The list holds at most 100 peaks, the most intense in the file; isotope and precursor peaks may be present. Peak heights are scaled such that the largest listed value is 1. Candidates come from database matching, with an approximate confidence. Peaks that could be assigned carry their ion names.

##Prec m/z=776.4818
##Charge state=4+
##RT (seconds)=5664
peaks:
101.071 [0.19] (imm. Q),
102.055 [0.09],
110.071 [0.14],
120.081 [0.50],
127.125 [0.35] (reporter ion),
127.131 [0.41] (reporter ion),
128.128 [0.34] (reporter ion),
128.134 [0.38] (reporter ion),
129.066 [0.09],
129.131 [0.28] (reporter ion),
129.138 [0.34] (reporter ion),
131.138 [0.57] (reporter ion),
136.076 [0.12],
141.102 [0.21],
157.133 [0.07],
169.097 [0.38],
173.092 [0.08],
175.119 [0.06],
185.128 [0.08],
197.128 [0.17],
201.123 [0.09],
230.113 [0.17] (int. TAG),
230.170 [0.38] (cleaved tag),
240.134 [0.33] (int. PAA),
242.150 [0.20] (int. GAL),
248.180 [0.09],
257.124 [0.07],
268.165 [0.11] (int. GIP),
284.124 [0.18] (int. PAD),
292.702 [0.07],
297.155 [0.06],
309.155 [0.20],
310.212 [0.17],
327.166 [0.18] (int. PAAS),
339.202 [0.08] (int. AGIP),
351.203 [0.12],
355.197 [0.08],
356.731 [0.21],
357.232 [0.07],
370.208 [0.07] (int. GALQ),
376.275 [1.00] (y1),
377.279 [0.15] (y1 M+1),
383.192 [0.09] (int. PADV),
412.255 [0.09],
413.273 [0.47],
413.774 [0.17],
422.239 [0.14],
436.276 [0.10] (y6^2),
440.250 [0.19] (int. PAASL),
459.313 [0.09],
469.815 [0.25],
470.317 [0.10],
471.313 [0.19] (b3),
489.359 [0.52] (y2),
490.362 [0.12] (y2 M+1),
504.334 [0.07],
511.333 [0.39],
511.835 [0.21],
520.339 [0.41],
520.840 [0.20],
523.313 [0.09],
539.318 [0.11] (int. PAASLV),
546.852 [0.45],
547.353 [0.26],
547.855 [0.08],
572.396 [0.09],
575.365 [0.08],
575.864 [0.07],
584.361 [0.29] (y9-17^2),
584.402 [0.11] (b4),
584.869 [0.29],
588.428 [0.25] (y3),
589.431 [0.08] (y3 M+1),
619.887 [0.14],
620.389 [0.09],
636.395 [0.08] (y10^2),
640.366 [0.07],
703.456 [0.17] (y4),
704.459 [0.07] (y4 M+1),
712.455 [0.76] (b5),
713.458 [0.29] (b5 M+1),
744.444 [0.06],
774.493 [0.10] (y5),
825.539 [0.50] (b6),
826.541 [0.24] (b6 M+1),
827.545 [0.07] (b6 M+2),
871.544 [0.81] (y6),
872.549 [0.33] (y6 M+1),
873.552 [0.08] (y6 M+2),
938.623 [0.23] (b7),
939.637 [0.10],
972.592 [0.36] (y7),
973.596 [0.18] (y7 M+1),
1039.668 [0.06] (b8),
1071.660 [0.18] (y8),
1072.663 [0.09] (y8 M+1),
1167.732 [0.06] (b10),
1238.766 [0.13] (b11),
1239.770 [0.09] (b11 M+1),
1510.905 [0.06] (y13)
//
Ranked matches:
* [TMT6plex]-LGALQLLTAGAIAGIPAASLVTPADVIK[TMT6plex]	0.99
Modified residues: a TMT 6/10/11-plex tag on the N-terminus and a TMT 6/10/11-plex tag on K28
Elemental formula: C137[13C]8H250N32[15N]2O39
Bonds covered: 18 of 27
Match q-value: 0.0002
Protein: Solute carrier family 25 member 12 (SLC25A12, A0A669BUA4)
Order taken from the database: L1-A3, A9-G10, I12-I15, P16-A18, S19-L20

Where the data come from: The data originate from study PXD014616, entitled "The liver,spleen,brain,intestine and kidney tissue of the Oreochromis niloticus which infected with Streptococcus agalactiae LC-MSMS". Species sampled: Oreochromis niloticus niloticus. The protease here was trypsin. MS2 spectra: HCD, acquired on Q Exactive.